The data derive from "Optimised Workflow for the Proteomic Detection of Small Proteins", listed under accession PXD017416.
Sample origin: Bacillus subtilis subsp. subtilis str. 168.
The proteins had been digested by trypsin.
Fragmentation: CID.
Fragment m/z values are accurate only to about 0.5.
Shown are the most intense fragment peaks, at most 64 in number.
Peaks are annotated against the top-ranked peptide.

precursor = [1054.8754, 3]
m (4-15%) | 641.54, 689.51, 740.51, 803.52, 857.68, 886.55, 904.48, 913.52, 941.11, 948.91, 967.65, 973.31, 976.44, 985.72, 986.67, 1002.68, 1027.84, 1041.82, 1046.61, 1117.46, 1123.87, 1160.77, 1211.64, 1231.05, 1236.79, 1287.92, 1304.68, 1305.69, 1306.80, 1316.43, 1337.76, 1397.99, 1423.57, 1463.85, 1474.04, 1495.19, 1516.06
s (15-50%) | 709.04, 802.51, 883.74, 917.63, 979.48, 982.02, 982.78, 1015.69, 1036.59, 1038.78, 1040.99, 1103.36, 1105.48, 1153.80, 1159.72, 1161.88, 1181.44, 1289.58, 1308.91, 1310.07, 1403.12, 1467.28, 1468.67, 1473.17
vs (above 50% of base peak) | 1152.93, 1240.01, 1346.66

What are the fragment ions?
y5	689.51
y6	802.51
y7	917.63
y8	1046.61
y9	1159.72
y10	1287.92
y11++	709.04
y14++	883.74
y15++	941.11
y17++	1040.99
y18++	1105.48
y19++	1161.88
y21++	1240.01
y22++	1289.58
y23++	1346.66
y24++	1403.12
y25++	1468.67
y25+++	979.48
b13	1397.99
b18++	1002.68
b20++	1123.87
b21++	1181.44
b26++	1495.19
y6 iso1	803.52
y9 iso1	1160.77

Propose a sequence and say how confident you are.
LNMLNVGVIKAEDFSDEKIEDLTYLHR - very high, 99%

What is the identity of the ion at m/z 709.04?
m/z 709.04 is y11++: the last 11 residues (EKIEDLTYLHR), charge 2+.

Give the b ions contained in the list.
b13, b18, b20, b21 and b26.